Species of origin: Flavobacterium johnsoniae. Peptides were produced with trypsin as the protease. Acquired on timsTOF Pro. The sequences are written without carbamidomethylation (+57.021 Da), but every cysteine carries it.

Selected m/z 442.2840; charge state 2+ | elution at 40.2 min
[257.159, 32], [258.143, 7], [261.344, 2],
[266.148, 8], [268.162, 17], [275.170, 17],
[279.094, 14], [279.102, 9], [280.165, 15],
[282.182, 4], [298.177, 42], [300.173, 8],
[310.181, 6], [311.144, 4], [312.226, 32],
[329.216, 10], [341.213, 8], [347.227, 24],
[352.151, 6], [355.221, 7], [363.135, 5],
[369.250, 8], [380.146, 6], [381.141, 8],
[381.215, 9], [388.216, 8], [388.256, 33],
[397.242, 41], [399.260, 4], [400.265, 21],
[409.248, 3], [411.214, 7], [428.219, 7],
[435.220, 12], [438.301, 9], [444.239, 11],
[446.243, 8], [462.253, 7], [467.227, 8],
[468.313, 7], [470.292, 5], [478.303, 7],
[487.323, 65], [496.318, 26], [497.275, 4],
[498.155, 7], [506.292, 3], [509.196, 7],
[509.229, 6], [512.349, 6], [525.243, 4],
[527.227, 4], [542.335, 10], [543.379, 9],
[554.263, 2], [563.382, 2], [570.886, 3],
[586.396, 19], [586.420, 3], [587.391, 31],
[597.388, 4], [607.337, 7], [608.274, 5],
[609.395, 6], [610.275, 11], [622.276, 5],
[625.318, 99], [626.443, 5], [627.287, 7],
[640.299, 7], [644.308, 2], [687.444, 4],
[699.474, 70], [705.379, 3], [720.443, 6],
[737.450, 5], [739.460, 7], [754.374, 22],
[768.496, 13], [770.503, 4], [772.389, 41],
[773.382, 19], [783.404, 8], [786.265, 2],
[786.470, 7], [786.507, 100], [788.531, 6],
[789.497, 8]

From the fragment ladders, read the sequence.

The precursor has m/z 442.2840 and charge 2+, which gives a neutral mass of 882.553 Da.

Stepping through the y ions from the C-terminus, beginning from water plus a proton (19.018):
y2 275.170: +256.152 = maybe K + Q; order not shown
y3 388.256: +113.086 = L/I
y4 487.323: +99.067 = V
y5 586.396: +99.073 = V
y6 699.474: +113.078 = L/I
y7 786.507: +87.033 = S
What remains between the final y ion and the whole peptide (MH+)? 97.05 = P

From a start of one proton (1.007), the b ions read from the N-terminal end:
b? 298.177: +297.170 = unidentified residues
b? 397.242: +99.065 = V
b? 496.318: +99.076 = V
b? 609.395: +113.077 = L/I
b? 737.450: +128.055 = Q
From the end of the b ladder to the whole peptide (MH+, less water): 128.10 = K

PSIVVIQK matches; calculated mass 882.554 Da. The mass differences alone cannot distinguish L from I.

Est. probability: 99%
Marked peaks: 257.159 is y2-18, 258.143 is y2-17, 275.170 is y2, 280.165 is b3-18, 298.177 is b3, 312.226 is int(IVV), 369.250 is a4, 388.256 is y3, 397.242 is b4, 399.260 is int(SIVV), 470.292 is y4-17, 478.303 is b5-18, 487.323 is y4, 496.318 is b5, 586.396 is y5, 609.395 is b6, 699.474 is y6, 737.450 is b7, 768.496 is y7-18, 786.507 is y7